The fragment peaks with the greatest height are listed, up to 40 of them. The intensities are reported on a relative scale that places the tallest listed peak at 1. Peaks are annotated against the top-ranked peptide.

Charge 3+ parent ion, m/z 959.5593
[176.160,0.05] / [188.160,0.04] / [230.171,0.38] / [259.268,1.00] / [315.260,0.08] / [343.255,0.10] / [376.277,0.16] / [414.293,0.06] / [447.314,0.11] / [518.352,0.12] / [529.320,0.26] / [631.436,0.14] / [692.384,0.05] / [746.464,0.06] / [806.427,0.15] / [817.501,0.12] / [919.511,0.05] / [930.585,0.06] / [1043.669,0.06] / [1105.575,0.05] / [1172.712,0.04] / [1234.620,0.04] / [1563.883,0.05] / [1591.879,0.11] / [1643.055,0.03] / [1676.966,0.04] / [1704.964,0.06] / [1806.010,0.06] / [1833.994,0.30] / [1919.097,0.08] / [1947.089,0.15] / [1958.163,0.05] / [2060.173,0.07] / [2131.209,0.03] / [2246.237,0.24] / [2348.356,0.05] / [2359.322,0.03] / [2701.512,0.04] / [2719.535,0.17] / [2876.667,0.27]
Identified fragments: y1 (376.28), y2 (447.31), y3 (518.35), y4 (631.44), y5 (746.46), y6 (817.50), y7 (930.59), y8 (1043.67), y9 (1172.71), y11 (1643.06), y14 (1958.16), y17 (2348.36), b1 (343.26), b2 (414.29), b3 (529.32), b4 (692.38), b5 (806.43), b6 (919.51), b8 (1105.58), b9 (1234.62), b10 (1591.88), b11 (1704.96), b12 (1833.99), b13 (1947.09), b14 (2060.17), b15 (2131.21), b16 (2246.24), b17 (2359.32), a1 (315.26), a10 (1563.88), a11 (1676.97), a12 (1806.01), a13 (1919.10), precursor (2876.67), cleaved tag (230.17)
Ranked matches:
  [TMT6plex]-LADYNIGEEK[TMT6plex]LELIADIAAK[TMT6plex] (almost certain, 99%)
Calculated mass: 2875.6515 Da
Mass error: +1.6 ppm
Explained intensity: 74%
Cleavages seen: 18 of 19
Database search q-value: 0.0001
Measured neutral mass: 2875.656 Da
Order not fixed by the main ion series: G7-E8

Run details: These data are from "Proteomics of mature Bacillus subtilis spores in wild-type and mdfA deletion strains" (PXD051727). Origin (species): Bacillus subtilis PY79. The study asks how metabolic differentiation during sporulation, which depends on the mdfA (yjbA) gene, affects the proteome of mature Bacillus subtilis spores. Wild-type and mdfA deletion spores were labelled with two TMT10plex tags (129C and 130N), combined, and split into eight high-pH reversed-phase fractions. Experimental condition: strain: PY79; material: mature spores; extract: high pH reversed-phase peptide fraction; fraction: 5. Digested with trypsin. Instrument: Orbitrap Fusion.